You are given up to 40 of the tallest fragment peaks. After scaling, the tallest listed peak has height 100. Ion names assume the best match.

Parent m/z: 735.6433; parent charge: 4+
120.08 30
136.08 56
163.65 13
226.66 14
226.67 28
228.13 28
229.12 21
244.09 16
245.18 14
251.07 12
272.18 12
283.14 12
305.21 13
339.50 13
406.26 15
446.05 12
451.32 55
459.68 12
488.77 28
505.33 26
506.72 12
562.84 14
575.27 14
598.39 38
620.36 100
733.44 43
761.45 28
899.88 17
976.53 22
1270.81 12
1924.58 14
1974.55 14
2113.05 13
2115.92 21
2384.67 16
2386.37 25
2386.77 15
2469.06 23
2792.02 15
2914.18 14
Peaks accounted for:
* 451.32 = y1
* 598.39 = y2
* 761.45 = y3
* 406.26 = b1
* 505.33 = b2
* 620.36 = b3
* 733.44 = b4
* 976.53 = b6
* 228.13 = VQ internal
* 229.12 = DL internal
* 244.09 = QD internal
* 120.08 = Imm-F
* 136.08 = Imm-Y
* 305.21 = cleaved tag
Top candidate: [TMTpro]-TVDLQDAEEAVELVQYAYFK[TMTpro], probability 90%
Modifications: a TMTpro tag on the N-terminus and a TMTpro tag on K20 | Monoisotopic mass: 2938.5461 Da | Precursor mass error: -0.7 ppm | Cleavages seen: 8 of 19 | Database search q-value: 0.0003 | Protein's organism: Homo sapiens | Observed mass: 2938.544 Da

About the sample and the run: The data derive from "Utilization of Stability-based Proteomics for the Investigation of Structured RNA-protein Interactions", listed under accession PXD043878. Organism of origin: Homo sapiens. Proteins were cut into peptides with trypsin. For these measurements the instrument was Orbitrap Exploris 480 and fragmentation was done by HCD.